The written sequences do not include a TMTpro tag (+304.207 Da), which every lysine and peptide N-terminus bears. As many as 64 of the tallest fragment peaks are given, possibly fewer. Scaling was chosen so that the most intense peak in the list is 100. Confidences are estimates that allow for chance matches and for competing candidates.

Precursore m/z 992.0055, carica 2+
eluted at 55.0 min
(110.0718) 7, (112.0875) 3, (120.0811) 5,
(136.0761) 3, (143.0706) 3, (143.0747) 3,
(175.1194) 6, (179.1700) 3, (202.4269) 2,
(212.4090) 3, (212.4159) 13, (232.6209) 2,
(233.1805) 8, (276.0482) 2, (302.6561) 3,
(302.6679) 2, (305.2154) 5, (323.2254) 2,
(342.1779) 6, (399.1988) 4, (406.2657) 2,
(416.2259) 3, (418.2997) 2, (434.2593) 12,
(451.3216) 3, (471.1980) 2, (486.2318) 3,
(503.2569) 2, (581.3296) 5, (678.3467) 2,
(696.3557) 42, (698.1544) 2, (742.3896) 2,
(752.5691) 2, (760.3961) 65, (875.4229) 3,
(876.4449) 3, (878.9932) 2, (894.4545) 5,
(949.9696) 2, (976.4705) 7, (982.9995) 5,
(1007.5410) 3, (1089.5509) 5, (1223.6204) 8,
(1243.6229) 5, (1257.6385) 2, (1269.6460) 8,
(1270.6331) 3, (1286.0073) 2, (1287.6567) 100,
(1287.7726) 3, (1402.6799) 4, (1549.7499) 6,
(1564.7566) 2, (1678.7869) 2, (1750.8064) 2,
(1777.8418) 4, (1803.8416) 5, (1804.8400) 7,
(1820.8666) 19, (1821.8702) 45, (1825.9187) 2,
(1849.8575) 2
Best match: EFDPTITDGSLSGPSR, probability 99%
Mods: only the fixed ones
Molecular formula: C79[13C]7H136N20[15N]2O31
Theoretical neutral mass: 1981.9917 Da
Error: +2.4 ppm
Explained intensity: 65%
Taxon: Mus musculus
Interpreted peaks: [(112.0875, "imm R-NH3"), (120.0811, "imm F"), (175.1194, "y1+"), (305.2154, "whole tag"), (342.1779, "y3-NH3+"), (399.1988, "y4-NH3+"), (406.2657, "a1+"), (416.2259, "y4+"), (434.2593, "b1+"), (486.2318, "y5-NH3+"), (503.2569, "y5+"), (581.3296, "b2+"), (678.3467, "b3-H2O+"), (696.3557, "b3+"), (742.3896, "y8-H2O+"), (760.3961, "y8+"), (875.4229, "y9+"), (876.4449, "b5-H2O+"), (894.4545, "b5+"), (976.4705, "y10+"), (982.9995, "precursor-H2O++"), (1007.5410, "b6+"), (1089.5509, "y11+"), (1223.6204, "b8+"), (1269.6460, "y13-H2O+"), (1270.6331, "y13-NH3+"), (1287.6567, "y13+"), (1402.6799, "y14+"), (1549.7499, "y15+")]

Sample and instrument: Material from Mus musculus was analysed. Sample conditions: material: whole brain. Protein cleavage by trypsin. Data were collected with HCD fragmentation on Q Exactive HF-X.